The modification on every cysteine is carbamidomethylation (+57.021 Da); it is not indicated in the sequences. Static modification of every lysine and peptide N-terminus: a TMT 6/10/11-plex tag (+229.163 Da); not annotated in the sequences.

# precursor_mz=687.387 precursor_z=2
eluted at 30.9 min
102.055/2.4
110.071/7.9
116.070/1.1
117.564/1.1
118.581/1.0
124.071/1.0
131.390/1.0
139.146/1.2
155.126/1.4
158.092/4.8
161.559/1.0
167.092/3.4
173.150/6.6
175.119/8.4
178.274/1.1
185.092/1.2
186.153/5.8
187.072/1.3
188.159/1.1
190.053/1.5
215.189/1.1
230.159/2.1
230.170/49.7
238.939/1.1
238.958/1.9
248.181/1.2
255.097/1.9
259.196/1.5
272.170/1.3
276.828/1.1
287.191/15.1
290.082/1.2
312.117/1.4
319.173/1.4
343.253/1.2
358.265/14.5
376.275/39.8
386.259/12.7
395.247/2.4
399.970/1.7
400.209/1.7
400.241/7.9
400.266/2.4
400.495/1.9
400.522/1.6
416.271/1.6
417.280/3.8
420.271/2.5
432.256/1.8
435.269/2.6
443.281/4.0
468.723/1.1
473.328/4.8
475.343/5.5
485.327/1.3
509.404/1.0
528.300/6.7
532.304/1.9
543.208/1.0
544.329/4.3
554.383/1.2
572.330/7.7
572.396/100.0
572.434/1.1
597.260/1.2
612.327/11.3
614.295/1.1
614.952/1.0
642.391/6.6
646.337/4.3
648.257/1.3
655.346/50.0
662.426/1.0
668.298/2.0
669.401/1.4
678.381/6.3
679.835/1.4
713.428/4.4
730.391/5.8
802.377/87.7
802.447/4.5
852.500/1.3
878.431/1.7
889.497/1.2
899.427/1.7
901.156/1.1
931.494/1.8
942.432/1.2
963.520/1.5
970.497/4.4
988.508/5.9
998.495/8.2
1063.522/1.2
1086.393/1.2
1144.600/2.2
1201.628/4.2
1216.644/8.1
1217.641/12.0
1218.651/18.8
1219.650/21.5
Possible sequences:
- GVGEDDPVK | confident
Mods: only the fixed ones
Elemental formula: C54[13C]8H102N12[15N]2O20
Theoretical neutral mass: 1372.7604 Da
From protein: Inhibitor of Bruton tyrosine kinase (Ibtk, A0A8I5ZUJ7)
Position in protein: 711-719
Protein's organism: Rattus norvegicus
Order not shown by the fragments: none
Fragment ions: 102.055 imm(E), 187.072 int(GE), 230.170 whole tag, 259.196 a1, 287.191 b1, 358.265 a2, 376.275 y1, 386.259 b2, 443.281 b3, 475.343 y2, 554.383 y3-18, 572.396 y3, 678.381 parent-18^2, 802.377 b6, 802.447 y5, 899.427 b7, 931.494 y6, 970.497 y7-18, 988.508 y7, 998.495 b8

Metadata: Biological source: Rattus norvegicus. For digestion, trypsin was used. Spectra were acquired by HCD fragmentation; the instrument was Q Exactive.